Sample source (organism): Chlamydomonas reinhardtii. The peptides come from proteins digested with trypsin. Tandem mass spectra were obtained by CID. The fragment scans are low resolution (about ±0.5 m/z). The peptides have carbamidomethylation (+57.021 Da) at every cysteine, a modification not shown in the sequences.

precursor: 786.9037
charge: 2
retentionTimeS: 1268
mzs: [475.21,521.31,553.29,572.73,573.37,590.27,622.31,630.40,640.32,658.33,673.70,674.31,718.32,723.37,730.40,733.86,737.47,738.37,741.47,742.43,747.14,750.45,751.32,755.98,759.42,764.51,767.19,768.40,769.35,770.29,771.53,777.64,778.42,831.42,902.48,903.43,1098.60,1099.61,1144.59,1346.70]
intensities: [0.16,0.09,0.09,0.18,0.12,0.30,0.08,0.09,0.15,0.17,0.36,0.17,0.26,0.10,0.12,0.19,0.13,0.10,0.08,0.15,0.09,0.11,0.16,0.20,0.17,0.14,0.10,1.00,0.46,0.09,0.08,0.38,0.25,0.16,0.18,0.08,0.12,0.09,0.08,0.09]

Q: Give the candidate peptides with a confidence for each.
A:
  LLSDNQALKDENGR: confident, 99%

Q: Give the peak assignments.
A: y4 475.21; y10^2 572.73; y5 590.27; y11^2 630.40; y12^2 673.70; y6 718.32; y13^2 730.40; b7 742.43; precursor-18^2 777.64; y7 831.42; y8 902.48; y8 isotope 903.43; b10 1098.60; b10 isotope 1099.61; y10 1144.59; y12 1346.70